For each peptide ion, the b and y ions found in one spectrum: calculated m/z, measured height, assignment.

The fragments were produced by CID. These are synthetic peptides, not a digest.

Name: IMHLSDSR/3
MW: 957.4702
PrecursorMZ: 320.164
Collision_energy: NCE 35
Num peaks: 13
175.119 2 y1
245.132 1 b2
248.141 2 b4^2
262.151 21 y2
289.151 5 y5^2
291.657 5 b5^2
349.171 10 b6^2
357.680 13 y6^2
377.178 7 y3
382.191 10 b3
423.200 100 y7^2
464.210 7 y4
577.294 6 y5

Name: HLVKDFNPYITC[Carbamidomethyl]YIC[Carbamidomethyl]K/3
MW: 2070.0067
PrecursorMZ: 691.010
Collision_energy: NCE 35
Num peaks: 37
251.150 11 b2
307.143 10 y2
350.219 8 b3
370.708 1 b6^2
372.164 2 y5^2
420.228 7 y3
422.688 5 y6^2
427.730 9 b7^2
476.256 16 b8^2
478.314 2 b4
479.230 4 y7^2
557.788 34 b9^2
560.762 3 y8^2
583.291 15 y4
593.341 3 b5
609.288 100 y9^2
614.330 43 b10^2
664.854 26 b11^2
666.310 6 y10^2
740.409 2 b6
743.321 28 y5
744.869 14 b12^2
797.357 4 y12^2
826.401 12 b13^2
844.369 89 y6
854.452 47 b7
861.405 5 y13^2
882.943 7 b14^2
910.939 25 y14^2
951.505 1 b8
957.453 39 y7
962.958 19 b15^2
967.481 9 y15^2
1114.568 6 b9
1120.517 14 y8
1217.569 16 y9
1227.652 4 b10

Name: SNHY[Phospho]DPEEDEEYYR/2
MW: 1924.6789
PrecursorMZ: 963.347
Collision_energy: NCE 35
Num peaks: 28
338.182 3 y2
339.141 4 b3
501.246 12 y3
502.204 5 y7^2
526.672 1 b8^2
582.171 11 b4
615.251 2 y9^2
630.288 9 y4
697.198 46 b5
713.228 1 b11^2
759.331 25 y5
794.250 3 b6
862.809 75 y12^2
874.358 15 y6
876.291 6 b13^2
919.831 10 y13^2
923.293 14 b7
1003.400 10 y7
1052.336 6 b8
1132.443 3 y8
1167.363 13 b9
1229.496 100 y9
1296.405 9 b10
1344.523 23 y10
1425.448 6 b11
1587.552 12 y11
1588.511 19 b12
1751.574 4 b13

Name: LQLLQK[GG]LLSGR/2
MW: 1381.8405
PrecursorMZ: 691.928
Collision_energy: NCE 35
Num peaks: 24
232.140 21 y2
242.150 39 b2
319.172 100 y3
355.234 48 b3
432.257 73 y4
458.272 6 y7^2
468.318 18 b4
476.303 1 b7^2
514.814 10 y8^2
545.341 68 y5
571.356 66 y9^2
576.361 2 b9^2
596.377 16 b5
604.872 23 b10^2
635.385 69 y10^2
787.478 60 y6
838.515 29 b6
915.537 83 y7
951.599 34 b7
1028.621 61 y8
1064.683 75 b8
1141.705 72 y9
1151.715 33 b9
1208.736 7 b10

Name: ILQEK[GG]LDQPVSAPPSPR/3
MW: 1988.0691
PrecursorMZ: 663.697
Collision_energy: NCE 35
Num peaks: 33
227.175 2 b2
277.158 14 y5^2
355.234 6 b3
356.193 2 y7^2
405.727 1 y8^2
454.253 46 y9^2
456.257 7 y4
477.766 2 b7^2
484.277 3 b4
518.283 7 y10^2
541.796 11 b8^2
553.309 100 y5
575.796 6 y11^2
590.322 5 b9^2
624.346 14 y6
632.338 9 y12^2
639.856 41 b10^2
683.372 7 b11^2
711.378 60 y7
718.891 46 b12^2
726.414 8 b5
753.407 8 y13^2
767.417 2 b13^2
810.447 6 y8
817.928 12 y14^2
839.499 9 b6
881.958 20 y15^2
907.500 13 y9
907.986 5 b16^2
938.500 2 y16^2
954.525 8 b7
1082.584 21 b8
1436.774 2 b12

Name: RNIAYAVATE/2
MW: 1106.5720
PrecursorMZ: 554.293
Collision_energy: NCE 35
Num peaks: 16
249.108 25 y2
320.145 33 y3
384.235 5 b3
394.724 7 b7^2
419.214 13 y4
430.243 27 b8^2
455.272 24 b4
480.767 100 b9^2
490.251 13 y5
618.336 15 b5
653.314 7 y6
689.373 18 b6
724.351 4 y7
788.441 85 b7
859.478 56 b8
960.526 22 b9

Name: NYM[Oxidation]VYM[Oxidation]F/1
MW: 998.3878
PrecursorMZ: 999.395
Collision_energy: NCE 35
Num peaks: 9
313.122 4 y2
425.149 29 b3
476.185 20 y3
524.217 38 b4
575.253 6 y4
687.281 68 b5
722.289 25 y5
834.316 100 b6
885.352 13 y6

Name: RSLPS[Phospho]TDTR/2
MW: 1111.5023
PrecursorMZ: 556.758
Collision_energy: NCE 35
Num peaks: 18
175.119 4 y1
227.642 1 b4^2
244.140 2 b2
276.167 100 y2
357.224 15 b3
378.650 1 y6^2
391.194 1 y3
419.179 3 b7^2
454.277 2 b4
478.708 2 y8^2
492.241 9 y4
621.276 1 b5
659.240 2 y5
722.323 2 b6
756.292 8 y6
837.350 71 b7
869.376 3 y7
938.398 1 b8

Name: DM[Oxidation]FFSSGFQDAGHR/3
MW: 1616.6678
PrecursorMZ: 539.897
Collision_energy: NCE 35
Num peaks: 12
263.070 21 b2
369.199 3 y3
410.138 12 b3
440.236 5 y4
444.210 5 y8^2
487.726 14 y9^2
531.242 23 y10^2
555.263 5 y5
557.206 5 b4
604.776 42 y11^2
678.310 100 y12^2
683.322 3 y6

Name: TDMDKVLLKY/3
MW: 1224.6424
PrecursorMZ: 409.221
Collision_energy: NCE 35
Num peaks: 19
182.081 6 y1
217.082 16 b2
268.676 7 y4^2
296.126 1 b5^2
310.176 3 y2
318.210 4 y5^2
345.660 3 b6^2
382.257 4 y6^2
402.202 2 b7^2
423.260 14 y3
439.771 6 y7^2
463.149 1 b4
505.291 100 y8^2
522.792 4 b9^2
536.344 13 y4
562.805 25 y9^2
591.244 4 b5
635.413 2 y5
690.313 4 b6

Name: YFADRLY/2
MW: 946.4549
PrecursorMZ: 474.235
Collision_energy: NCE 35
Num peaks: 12
182.081 4 y1
283.650 60 y4^2
311.139 34 b2
382.176 5 b3
383.698 3 b6^2
392.703 1 y6^2
451.266 6 y3
566.293 10 y4
637.330 100 y5
653.304 1 b5
766.388 9 b6
784.399 6 y6

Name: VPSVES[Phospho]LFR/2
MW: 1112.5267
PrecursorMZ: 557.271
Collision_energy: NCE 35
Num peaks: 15
175.119 1 y1
197.128 2 b2
284.160 2 b3
322.187 3 y2
366.160 3 y5^2
383.229 4 b4
415.694 1 y6^2
435.271 3 y3
459.210 24 y7^2
507.736 100 y8^2
512.271 15 b5
602.270 2 y4
731.312 3 y5
830.381 2 y6
917.413 6 y7

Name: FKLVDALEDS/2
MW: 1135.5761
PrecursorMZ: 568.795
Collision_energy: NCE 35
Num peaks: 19
221.077 17 y2
276.171 12 b2
350.119 17 y3
389.255 8 b3
394.239 4 b7^2
458.761 12 b8^2
463.203 29 y4
488.323 100 b4
495.261 8 y9^2
516.274 83 b9^2
534.241 17 y5
603.350 25 b5
649.268 44 y6
674.387 33 b6
748.336 6 y7
787.471 71 b7
861.420 27 y8
916.514 65 b8
1031.541 15 b9